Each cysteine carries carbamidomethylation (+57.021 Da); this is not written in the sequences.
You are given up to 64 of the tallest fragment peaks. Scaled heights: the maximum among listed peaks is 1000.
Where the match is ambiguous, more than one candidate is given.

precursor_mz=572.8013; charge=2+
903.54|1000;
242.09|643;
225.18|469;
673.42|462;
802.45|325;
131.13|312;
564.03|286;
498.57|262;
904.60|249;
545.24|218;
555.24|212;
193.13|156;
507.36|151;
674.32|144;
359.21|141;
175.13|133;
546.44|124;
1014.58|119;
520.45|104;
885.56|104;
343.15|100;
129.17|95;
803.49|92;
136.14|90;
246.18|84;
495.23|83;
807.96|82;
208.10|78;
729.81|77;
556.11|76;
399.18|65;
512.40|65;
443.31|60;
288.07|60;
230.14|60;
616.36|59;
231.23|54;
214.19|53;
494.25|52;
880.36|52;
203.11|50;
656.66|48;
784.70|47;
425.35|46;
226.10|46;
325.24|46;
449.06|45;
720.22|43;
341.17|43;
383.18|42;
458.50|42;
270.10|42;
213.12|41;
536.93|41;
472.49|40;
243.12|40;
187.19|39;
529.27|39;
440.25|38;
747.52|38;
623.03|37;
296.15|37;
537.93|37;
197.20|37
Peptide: LQTEGAGEIAR, 99%
Modifications: none
Elemental formula: C47H81N15O18
Calculated monoisotopic mass: 1143.5884 Da
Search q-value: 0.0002
Measured neutral mass: 1143.588 Da
Order not shown by the fragments: L1-Q2, G7-E8
Fragment matches:
903.54|1000 (y9);
242.09|643 (b2);
225.18|469 (b2-NH3);
673.42|462 (y7);
802.45|325 (y8);
131.13|312 (?);
564.03|286 (prec-H2O++);
498.57|262 (?);
904.60|249 (y9 isotope);
545.24|218 (y5);
555.24|212 (?);
193.13|156 (?);
507.36|151 (y10-H2O++);
674.32|144 (y7 isotope);
359.21|141 (y3);
175.13|133 (y1);
546.44|124 (?);
1014.58|119 (y10-NH3);
520.45|104 (?);
885.56|104 (?);
343.15|100 (b3);
129.17|95 (?);
803.49|92 (y8 isotope);
136.14|90 (?);
246.18|84 (y2);
495.23|83 (?);
807.96|82 (?);
208.10|78 (?);
729.81|77 (?);
556.11|76 (?);
399.18|65 (?);
512.40|65 (?);
443.31|60 (?);
288.07|60 (?);
230.14|60 (?);
616.36|59 (y6);
231.23|54 (?);
214.19|53 (a2);
494.25|52 (?);
880.36|52 (?);
203.11|50 (?);
656.66|48 (?);
784.70|47 (?);
425.35|46 (?);
226.10|46 (?);
325.24|46 (b3-H2O);
449.06|45 (?);
720.22|43 (?);
341.17|43 (y3-H2O);
383.18|42 (?);
458.50|42 (?);
270.10|42 (?);
213.12|41 (?);
536.93|41 (?);
472.49|40 (?);
243.12|40 (?);
187.19|39 (?);
529.27|39 (b5);
440.25|38 (?);
747.52|38 (?);
623.03|37 (?);
296.15|37 (?);
537.93|37 (?);
197.20|37 (?)

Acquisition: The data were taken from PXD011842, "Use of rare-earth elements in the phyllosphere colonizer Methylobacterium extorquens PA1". Species: Methylorubrum extorquens PA1. Sample details: strain: PA1; material: bacterial cells. Digest: trypsin. Instrument used: Orbitrap Fusion. Fragmentation used: HCD. Low-resolution MS/MS; allow 0.5 m/z on fragment masses.